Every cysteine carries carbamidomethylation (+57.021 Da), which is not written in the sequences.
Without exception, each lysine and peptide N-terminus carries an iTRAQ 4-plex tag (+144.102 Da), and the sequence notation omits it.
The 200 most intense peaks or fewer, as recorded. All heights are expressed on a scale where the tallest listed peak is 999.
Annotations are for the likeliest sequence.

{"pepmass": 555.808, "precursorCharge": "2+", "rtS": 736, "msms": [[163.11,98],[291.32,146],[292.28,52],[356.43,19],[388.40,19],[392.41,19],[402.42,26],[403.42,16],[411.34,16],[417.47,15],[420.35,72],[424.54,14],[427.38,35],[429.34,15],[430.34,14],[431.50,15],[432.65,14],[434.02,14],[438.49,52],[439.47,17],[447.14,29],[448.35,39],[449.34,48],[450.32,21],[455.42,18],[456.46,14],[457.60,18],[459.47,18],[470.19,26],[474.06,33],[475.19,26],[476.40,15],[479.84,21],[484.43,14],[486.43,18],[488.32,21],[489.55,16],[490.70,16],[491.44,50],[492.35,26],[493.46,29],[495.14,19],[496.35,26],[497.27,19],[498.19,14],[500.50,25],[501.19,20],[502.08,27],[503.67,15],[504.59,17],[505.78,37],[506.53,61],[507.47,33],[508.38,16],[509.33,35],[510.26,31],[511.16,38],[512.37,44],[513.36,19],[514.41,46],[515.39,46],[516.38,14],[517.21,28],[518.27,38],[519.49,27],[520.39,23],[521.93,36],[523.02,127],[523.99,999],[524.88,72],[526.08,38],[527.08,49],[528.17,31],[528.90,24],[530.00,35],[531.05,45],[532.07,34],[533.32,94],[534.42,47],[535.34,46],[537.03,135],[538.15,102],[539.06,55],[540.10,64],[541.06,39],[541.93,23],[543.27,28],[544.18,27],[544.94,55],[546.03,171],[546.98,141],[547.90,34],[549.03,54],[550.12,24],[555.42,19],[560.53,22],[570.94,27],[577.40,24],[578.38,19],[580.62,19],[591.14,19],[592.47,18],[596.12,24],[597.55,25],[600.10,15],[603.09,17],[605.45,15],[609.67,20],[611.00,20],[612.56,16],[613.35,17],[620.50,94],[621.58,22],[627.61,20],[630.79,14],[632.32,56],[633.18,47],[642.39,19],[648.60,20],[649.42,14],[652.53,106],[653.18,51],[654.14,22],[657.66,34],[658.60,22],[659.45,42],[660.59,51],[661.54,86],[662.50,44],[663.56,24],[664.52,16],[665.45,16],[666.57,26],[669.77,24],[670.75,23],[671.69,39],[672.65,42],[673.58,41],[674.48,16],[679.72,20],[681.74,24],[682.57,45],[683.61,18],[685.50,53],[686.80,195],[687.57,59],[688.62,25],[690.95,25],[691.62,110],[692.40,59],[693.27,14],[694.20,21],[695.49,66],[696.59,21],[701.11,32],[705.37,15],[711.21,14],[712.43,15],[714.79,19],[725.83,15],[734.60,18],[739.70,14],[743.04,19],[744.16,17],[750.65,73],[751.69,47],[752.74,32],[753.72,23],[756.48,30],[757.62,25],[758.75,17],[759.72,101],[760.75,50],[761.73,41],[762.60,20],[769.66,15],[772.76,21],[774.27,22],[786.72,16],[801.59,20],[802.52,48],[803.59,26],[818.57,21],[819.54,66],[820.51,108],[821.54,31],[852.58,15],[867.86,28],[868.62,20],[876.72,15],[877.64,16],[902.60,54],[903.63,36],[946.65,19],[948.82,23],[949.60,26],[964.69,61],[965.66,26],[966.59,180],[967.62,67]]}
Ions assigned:
m/z 291.32: y1 +K
m/z 533.32: y3 +IE
m/z 620.50: y4 +S
m/z 691.62: y5 +A
m/z 819.54: y6 +Q
m/z 491.44: b3 +M(+15.99)QA
m/z 820.51: b6 +SIE
m/z 621.58: y4 isotope
m/z 821.54: b6 isotope
Peptide matches:
- M(+15.99)QASIEK | good
Intensity explained: 9% | Backbone bonds with an ion: 5 of 6 | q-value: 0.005 | Protein: Nucleophosmin (NPM1, P06748) | Location: 251-257 | Observed mass: 1109.601 Da

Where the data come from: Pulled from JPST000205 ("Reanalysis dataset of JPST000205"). The sample material stems from Homo sapiens. Sample details: strain: HCT116; material: cells; health: colorectal cancer; itraq mix: metastatic clone (116, 117) vs non-metastatic parent clone (114, 115). Peptides were produced with trypsin as the protease. Tandem mass spectra were obtained on LTQ Orbitrap Velos. MS2 resolution: low (0.5 m/z tolerance).